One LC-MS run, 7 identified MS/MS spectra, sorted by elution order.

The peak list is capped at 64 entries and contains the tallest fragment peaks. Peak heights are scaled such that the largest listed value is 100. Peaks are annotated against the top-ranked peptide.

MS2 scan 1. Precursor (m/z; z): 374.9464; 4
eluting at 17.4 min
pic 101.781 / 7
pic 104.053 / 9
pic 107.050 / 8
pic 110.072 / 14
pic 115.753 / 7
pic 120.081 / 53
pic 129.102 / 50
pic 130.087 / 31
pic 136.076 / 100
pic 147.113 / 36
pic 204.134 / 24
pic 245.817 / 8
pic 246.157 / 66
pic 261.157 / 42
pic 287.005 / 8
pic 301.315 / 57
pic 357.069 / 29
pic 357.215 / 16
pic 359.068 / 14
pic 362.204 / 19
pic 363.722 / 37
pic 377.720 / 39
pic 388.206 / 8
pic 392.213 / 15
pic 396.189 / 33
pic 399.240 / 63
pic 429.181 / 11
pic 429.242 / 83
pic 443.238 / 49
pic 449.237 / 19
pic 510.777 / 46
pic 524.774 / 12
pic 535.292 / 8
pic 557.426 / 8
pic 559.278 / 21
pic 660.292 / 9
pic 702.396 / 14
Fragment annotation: imm(Y) at 136.076, y1-H2O at 129.102, b8++ at 443.238, y3 at 261.157, b7++ at 377.720, y1 at 147.113, y1-NH3 at 130.087, y2 at 204.134, b10-H2O++ at 559.278, y5 at 449.237, y4 at 362.204, b9++ at 524.774, imm(M) at 104.053
Peptide: AVRRPSSMYSTGGK
Match confidence: 0.99
Other candidates: -
Mods: none
Error: -0.0 ppm
Intensity explained: 42%
Cleavages seen: 7 of 13
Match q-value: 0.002
Protein's organism: Mus musculus

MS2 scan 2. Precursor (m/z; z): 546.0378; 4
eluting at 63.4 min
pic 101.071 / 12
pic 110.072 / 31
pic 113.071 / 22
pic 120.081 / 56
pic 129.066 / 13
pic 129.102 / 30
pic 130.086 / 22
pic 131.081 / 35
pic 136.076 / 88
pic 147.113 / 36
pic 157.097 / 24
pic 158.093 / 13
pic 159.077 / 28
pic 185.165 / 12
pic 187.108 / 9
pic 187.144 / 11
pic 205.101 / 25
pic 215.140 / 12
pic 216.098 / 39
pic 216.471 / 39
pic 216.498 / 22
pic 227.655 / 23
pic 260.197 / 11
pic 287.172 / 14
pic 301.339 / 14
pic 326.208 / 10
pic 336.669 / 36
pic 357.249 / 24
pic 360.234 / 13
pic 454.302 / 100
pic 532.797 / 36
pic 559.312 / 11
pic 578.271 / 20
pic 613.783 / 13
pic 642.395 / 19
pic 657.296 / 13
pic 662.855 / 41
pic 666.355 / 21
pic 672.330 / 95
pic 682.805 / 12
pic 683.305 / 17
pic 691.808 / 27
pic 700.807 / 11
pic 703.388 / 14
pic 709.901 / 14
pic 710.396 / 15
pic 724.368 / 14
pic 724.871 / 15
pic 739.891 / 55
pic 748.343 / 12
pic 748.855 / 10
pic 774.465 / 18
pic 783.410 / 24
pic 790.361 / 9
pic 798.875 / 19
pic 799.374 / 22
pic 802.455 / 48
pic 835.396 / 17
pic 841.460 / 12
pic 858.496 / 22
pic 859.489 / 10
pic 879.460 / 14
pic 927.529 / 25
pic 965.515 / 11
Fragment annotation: y4 at 454.302, y1 at 147.113, imm(H) at 110.072, y1-H2O at 129.102, b13-H2O++ at 691.808, y3 at 357.249, y4++ at 227.655, y1-NH3 at 130.086, b15-NH3++ at 799.374, b15-H2O++ at 798.875, b11++ at 613.783, b12++ at 657.296, a2 at 158.093, b14-H2O++ at 748.343, y2 at 260.197, b13++ at 700.807, y6-NH3++ at 326.208
Peptide: NAMRATVESHESSLTLPPIK
Match confidence: 0.90
Other candidates: -
Mods: none
Error: -1.8 ppm
Intensity explained: 27%
Cleavages seen: 7 of 19
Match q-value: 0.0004
Protein's organism: Mus musculus

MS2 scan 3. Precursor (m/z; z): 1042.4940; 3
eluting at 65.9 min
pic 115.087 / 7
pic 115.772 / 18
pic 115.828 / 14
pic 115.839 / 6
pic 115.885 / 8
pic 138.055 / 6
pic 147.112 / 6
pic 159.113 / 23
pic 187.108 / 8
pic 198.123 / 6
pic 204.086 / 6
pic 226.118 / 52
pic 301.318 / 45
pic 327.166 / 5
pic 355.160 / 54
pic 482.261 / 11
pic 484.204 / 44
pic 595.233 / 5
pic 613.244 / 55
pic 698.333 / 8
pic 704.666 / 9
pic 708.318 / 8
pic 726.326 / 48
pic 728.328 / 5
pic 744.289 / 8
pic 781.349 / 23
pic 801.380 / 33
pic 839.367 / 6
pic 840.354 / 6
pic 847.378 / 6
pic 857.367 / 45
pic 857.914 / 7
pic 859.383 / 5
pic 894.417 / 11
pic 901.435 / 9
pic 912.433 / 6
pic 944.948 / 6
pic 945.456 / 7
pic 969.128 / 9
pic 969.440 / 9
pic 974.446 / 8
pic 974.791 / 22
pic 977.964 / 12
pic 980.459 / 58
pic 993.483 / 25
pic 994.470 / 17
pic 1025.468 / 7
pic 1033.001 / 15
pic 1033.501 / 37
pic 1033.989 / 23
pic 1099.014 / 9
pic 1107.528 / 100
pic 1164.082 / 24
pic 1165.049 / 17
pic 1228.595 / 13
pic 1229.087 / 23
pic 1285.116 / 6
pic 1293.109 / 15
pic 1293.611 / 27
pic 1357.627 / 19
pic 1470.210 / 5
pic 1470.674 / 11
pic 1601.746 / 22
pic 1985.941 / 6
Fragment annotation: y21++ at 1107.528, y27+++ at 980.459, internal-PQEEE at 613.244, internal-PQE at 355.160, internal-PQEEEI at 726.326, internal-PQEE at 484.204, y20-NH3++ at 1033.501, y15++ at 801.380, y24++ isotope at 1293.611, y19++ at 993.483, y22++ at 1164.082, b7-H2O at 781.349, a2 at 159.113, y23++ isotope at 1229.087, y15 at 1601.746, y25++ at 1357.627, y20-H2O++ at 1033.001, y24++ at 1293.109, y23++ at 1228.595, b8-H2O at 894.417, internal-PPSSL at 482.261, y17++ at 901.435, y21-NH3++ at 1099.014, b2 at 187.108, y18++ isotope at 945.456, y16++ at 857.914, b9-H2O at 1025.468, y8 at 847.378, y1 at 147.112, y19 at 1985.941, b8 at 912.433, y18++ at 944.948, y27++ at 1470.210
Peptide: SVPQEEEIMPPSSLPSNNSRVGPNSSEEK
Match confidence: 0.90
Other candidates: -
Mods: none
Error: -0.5 ppm
Intensity explained: 65%
Cleavages seen: 13 of 28
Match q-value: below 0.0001
Protein's organism: Mus musculus

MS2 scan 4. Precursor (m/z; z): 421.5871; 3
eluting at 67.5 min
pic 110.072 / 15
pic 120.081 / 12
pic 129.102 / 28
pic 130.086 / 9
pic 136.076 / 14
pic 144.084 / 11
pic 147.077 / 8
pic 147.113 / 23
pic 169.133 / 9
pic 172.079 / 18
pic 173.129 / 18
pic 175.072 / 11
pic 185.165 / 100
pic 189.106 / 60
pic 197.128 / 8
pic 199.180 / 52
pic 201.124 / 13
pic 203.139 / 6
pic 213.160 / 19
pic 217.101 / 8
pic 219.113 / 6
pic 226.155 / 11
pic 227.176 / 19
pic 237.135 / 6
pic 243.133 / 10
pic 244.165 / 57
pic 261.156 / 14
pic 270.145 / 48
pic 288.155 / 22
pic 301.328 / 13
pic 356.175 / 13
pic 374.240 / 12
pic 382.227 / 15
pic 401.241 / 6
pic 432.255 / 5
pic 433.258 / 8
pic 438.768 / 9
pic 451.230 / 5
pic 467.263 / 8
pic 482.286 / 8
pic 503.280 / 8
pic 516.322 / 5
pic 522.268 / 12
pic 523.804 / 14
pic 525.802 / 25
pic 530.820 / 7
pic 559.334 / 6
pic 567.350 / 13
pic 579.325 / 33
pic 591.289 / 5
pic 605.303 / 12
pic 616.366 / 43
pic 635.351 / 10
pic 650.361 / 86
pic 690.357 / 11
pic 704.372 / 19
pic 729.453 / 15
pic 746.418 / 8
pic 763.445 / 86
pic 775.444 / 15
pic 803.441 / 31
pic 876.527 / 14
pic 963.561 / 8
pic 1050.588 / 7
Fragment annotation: a2 at 185.165, y5 at 650.361, y6 at 763.445, internal-ISS-H2O at 270.145, y4 at 579.325, y1-H2O at 129.102, y9++ at 525.802, y1 at 147.113, internal-ISS at 288.155, b2 at 213.160, y6++ at 382.227, y7 at 876.527, imm(F) at 120.081, y7++ at 438.768, y1-NH3 at 130.086, y8++ at 482.286, y6-NH3 at 746.418, y8 at 963.561, y9 at 1050.588, internal-ISSI at 401.241, y3 at 432.255
Peptide: VISSILAFREK
Match confidence: 0.99
Other candidates: -
Mods: none
Error: +0.0 ppm
Intensity explained: 46%
Cleavages seen: 8 of 10
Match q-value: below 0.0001
Protein's organism: Mus musculus

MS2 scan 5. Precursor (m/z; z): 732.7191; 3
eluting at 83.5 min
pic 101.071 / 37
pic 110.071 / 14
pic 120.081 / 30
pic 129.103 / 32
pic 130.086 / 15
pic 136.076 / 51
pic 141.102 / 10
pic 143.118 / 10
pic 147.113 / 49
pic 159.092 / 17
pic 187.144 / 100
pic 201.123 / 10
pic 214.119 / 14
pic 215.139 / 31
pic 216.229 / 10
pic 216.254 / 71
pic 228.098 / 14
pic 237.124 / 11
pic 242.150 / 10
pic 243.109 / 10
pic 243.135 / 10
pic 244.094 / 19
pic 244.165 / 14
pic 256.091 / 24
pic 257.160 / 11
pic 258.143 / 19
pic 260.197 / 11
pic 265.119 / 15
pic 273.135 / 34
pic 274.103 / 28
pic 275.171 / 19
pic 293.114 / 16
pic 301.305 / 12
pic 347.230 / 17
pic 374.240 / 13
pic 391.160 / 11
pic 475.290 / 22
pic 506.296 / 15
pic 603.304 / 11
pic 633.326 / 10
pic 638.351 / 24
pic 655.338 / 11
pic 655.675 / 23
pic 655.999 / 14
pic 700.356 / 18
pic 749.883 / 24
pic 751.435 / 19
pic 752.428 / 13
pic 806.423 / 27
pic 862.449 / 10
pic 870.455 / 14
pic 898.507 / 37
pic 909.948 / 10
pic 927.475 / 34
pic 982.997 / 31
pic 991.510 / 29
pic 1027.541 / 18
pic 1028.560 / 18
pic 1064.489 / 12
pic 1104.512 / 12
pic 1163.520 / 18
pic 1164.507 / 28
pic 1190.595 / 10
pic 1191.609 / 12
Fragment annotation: a2 at 187.144, y1 at 147.113, imm(Q) at 101.071, y15++ at 927.475, y1-H2O at 129.103, y16-NH3++ at 982.997, b2 at 215.139, y16++ at 991.510, y13++ at 806.423, y12++ at 749.883, y11++ at 700.356, y3 at 347.230, imm(W) at 159.092, y1-NH3 at 130.086, imm(H) at 110.071, y14++ at 870.455
Peptide: TLQNQLVELRSHWEDLSK
Match confidence: 0.90
Other candidates: -
Mods: none
Error: +0.9 ppm
Intensity explained: 36%
Cleavages seen: 8 of 17
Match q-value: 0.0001
Protein's organism: Mus musculus

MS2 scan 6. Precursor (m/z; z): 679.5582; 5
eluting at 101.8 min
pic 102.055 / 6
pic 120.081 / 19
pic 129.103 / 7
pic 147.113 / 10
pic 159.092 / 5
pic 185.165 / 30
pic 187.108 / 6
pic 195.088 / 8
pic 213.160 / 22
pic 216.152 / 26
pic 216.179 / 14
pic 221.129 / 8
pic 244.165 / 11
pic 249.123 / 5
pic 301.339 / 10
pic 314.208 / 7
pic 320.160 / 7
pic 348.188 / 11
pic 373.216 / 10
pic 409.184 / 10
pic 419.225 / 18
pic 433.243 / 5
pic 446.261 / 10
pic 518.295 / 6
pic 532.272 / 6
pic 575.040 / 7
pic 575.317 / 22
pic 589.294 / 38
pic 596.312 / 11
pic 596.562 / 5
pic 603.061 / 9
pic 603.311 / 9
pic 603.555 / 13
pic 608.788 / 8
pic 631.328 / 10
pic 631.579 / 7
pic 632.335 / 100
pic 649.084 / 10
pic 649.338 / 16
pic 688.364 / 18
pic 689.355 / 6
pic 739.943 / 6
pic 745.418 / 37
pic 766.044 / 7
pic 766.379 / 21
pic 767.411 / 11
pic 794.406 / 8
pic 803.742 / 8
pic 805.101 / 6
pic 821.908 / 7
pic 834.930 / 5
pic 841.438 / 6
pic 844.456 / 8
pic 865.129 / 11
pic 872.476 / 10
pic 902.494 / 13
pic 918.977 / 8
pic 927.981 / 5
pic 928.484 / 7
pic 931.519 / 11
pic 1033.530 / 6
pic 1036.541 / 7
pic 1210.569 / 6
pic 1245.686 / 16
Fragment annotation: y7 at 589.294, y8 at 688.364, y27+++ at 902.494, b24+++ at 865.129, y2 at 244.165, b7++ at 409.184, y10 at 872.476, y1 at 147.113, b12++ at 608.788, b2 at 195.088, b22+++ at 803.742, b21+++ at 766.044, y1-H2O at 129.103, b23+++ at 841.438, y6 at 532.272, imm(E) at 102.055
Peptide: GHLDHEQVGSVGLVEMLHRSNLLALVGGGSSPK
Match confidence: 0.90
Other candidates: -
Mods: none
Error: -2.3 ppm
Intensity explained: 22%
Cleavages seen: 13 of 32
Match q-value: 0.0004
Protein's organism: Mus musculus
Apparently also in the isolation window: VLTFALSEEVRPQDTVSVIGGVAGGSK (4+, m/z 679.87): b2 at 213.160, b3 at 314.208, y4 at 348.188, y5 at 419.225, y6 at 518.295, y7 at 575.317, y8 at 632.335, y9 at 745.418, y11 at 931.519, b11 at 1245.686

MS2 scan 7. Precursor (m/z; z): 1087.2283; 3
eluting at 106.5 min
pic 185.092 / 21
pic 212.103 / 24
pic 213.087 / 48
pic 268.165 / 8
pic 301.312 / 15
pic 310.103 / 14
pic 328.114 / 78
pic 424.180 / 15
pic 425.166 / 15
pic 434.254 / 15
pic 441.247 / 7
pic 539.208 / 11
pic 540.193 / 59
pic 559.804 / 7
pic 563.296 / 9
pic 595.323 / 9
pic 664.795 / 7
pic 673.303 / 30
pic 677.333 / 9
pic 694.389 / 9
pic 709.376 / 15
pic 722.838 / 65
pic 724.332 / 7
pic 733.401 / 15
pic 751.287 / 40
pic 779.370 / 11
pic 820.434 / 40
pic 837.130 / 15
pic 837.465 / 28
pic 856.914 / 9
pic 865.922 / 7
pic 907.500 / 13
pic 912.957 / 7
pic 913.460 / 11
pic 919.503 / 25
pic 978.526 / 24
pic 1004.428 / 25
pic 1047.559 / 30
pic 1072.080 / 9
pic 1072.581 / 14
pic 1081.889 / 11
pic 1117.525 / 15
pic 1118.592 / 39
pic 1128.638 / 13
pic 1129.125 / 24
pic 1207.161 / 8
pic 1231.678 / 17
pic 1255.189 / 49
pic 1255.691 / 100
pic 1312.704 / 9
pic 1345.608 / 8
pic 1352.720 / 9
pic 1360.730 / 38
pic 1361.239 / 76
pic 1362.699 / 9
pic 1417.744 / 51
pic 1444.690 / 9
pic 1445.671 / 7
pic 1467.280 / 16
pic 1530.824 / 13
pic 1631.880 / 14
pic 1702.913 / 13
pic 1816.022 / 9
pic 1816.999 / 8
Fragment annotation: y24++ isotope at 1255.691, b3 at 328.114, b5 at 540.193, y13 at 1417.744, y24++ at 1255.189, b2 at 213.087, y7 at 820.434, b7 at 751.287, y10 at 1118.592, y12 at 1360.730, y9 at 1047.559, y8 at 919.503, b10 at 1004.428, internal-PN at 212.103, a2 at 185.092, y11 at 1231.678, y6 at 733.401, y3 at 434.254, b4 at 425.166, y13++ at 709.376, internal-PDPN at 424.180, b11 at 1117.525, y20++ isotope at 1072.581, b3-H2O at 310.103, y15 at 1631.880, y16 at 1702.913, y14 at 1530.824, y20++ at 1072.080, internal-PGVINN at 595.323, y4 at 563.296, b13 at 1345.608, internal-VINN at 441.247, y10++ at 559.804
Peptide: DPDPDPNPGVINNVLATIGELAQVSGLEMRK
Match confidence: 0.95
Other candidates: -
Mods: none
Error: +2.3 ppm
Intensity explained: 64%
Cleavages seen: 21 of 30
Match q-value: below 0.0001
Protein's organism: Mus musculus

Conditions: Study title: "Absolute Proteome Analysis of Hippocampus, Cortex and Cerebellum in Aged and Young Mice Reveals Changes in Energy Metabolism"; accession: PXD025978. The biological material was derived from Mus musculus. Conditions of this sample: strain: C57BL/10J; extract: SDS lysate, MED FASP LysC and trypsin digest. Proteins were digested with trypsin. Acquisition: HCD on Q Exactive HF.